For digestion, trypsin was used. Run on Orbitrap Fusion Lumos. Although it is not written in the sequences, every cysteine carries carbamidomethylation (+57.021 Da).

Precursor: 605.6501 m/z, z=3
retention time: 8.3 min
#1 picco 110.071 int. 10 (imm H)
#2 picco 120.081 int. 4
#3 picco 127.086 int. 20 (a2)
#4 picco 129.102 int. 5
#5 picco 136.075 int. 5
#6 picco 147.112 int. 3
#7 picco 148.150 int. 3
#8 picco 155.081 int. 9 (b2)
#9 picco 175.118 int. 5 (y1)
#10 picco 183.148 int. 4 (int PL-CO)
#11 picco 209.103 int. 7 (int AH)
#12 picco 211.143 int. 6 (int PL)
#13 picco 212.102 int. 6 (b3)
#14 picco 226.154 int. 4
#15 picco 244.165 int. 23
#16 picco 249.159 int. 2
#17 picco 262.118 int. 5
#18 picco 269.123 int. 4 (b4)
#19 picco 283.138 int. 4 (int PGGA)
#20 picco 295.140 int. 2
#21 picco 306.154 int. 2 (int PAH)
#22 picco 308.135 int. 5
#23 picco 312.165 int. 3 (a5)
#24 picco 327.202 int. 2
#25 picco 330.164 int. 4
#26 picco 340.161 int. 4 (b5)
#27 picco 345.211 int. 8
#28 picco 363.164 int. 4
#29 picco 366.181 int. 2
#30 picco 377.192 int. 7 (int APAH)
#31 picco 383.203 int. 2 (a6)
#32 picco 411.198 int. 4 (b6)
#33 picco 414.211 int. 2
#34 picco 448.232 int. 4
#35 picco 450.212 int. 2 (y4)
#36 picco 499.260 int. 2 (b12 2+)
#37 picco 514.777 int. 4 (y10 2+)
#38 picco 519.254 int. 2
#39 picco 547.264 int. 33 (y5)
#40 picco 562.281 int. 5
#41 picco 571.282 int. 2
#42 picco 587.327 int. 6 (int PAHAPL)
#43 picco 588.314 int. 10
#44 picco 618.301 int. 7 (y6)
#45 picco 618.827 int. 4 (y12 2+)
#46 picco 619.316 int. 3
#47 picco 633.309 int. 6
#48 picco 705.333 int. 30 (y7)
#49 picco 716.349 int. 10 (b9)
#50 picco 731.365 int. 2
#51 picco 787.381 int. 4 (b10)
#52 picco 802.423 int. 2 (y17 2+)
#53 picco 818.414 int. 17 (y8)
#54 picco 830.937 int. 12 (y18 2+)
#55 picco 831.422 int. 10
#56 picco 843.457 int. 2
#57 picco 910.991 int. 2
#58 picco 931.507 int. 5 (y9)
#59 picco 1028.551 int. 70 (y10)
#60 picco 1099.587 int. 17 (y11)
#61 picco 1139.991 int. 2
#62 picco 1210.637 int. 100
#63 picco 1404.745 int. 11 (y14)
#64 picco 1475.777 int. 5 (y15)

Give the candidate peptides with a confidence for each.
GPGGAAPAHAPLLSAPMGSR
Reliability: 99%